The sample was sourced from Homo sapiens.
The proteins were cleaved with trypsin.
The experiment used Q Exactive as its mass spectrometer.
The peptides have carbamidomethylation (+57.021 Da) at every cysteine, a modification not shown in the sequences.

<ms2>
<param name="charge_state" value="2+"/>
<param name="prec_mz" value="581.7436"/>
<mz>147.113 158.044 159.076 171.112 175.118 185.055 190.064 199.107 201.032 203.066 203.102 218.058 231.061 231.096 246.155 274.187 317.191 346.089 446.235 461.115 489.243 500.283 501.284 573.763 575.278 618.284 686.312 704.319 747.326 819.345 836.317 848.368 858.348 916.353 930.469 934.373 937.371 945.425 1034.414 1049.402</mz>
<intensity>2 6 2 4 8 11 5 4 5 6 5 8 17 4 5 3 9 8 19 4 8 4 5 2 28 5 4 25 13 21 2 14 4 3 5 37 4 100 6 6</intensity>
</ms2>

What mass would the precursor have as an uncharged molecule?
With 1.00728 as the proton mass, (m/z − 1.00728) × 2 = 1161.473 Da.

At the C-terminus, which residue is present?
It is arginine (R).

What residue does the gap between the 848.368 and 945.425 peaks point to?
They sit 97.057 apart, and that matches proline (P) (residue mass 97.053).

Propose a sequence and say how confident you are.
CGPTEEGAGER, confident

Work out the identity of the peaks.
175.118 (y1), 190.064 (a2), 218.058 (b2), 489.243 (y5), 618.284 (y6), 747.326 (y7), 848.368 (y8), 945.425 (y9)